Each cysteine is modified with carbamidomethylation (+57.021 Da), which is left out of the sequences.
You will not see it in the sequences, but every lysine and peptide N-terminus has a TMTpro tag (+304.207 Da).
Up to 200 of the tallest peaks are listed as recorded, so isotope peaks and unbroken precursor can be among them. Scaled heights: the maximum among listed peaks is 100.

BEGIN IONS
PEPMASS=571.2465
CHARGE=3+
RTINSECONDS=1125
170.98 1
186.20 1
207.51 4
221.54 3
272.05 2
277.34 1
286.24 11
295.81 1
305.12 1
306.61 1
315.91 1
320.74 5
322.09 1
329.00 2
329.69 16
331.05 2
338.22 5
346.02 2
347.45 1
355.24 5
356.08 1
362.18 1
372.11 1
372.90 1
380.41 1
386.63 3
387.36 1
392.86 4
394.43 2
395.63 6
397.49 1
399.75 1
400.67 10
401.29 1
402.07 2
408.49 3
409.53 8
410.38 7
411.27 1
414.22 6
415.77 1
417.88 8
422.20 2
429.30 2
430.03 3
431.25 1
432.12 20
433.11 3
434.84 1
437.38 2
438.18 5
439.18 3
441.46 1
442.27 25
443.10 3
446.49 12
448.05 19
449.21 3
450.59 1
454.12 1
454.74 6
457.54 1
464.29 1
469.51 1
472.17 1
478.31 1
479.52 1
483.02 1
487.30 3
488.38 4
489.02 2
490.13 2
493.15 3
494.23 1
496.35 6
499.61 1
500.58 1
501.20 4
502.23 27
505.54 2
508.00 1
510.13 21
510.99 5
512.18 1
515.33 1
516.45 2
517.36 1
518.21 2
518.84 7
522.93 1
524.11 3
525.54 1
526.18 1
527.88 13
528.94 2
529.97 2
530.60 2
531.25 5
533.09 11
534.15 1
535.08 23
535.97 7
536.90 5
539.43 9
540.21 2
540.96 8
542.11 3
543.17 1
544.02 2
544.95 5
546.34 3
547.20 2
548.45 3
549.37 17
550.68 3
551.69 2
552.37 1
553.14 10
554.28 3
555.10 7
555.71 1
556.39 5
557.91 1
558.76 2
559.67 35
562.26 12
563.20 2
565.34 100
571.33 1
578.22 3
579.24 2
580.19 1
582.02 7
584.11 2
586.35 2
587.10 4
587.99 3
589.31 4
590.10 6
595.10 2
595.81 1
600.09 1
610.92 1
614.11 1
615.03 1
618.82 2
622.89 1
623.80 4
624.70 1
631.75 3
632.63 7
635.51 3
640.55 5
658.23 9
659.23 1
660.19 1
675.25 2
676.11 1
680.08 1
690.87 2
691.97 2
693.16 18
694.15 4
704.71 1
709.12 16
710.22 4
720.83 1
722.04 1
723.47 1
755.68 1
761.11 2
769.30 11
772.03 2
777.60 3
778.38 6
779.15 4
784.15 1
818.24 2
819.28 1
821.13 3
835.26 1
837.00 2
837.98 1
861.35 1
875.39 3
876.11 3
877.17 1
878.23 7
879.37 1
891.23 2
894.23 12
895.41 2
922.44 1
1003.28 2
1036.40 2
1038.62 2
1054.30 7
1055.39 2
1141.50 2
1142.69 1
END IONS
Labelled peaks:
y3	448.05
y5	709.12
y7	894.23
y8	1054.30
y8^2	527.88
b1	442.27
b2^2	286.24
b3	658.23
b3^2	329.69
b5	875.39
b6^2	502.23
b10^2	769.30
y9-H2O^2	562.26
b2-H2O	553.14
a1	414.22
prec-H2O^3	565.34
b1 M+1	443.10
y3 M+1	449.21
b2-H2O M+1	554.28
b3 M+1	659.23
y5 M+1	710.22
y7 M+1	895.41
y8 M+1	1055.39
Peptide call: HESCGQCTP[+15.9949]CR (75%)
Measured neutral mass: 1710.718 Da

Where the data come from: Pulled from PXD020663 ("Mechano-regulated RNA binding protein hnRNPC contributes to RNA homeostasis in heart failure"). The specimen is from Homo sapiens. Protein digestion was performed with trypsin. Acquisition: CID on Orbitrap Fusion Lumos. Fragment tolerance: 0.5 m/z.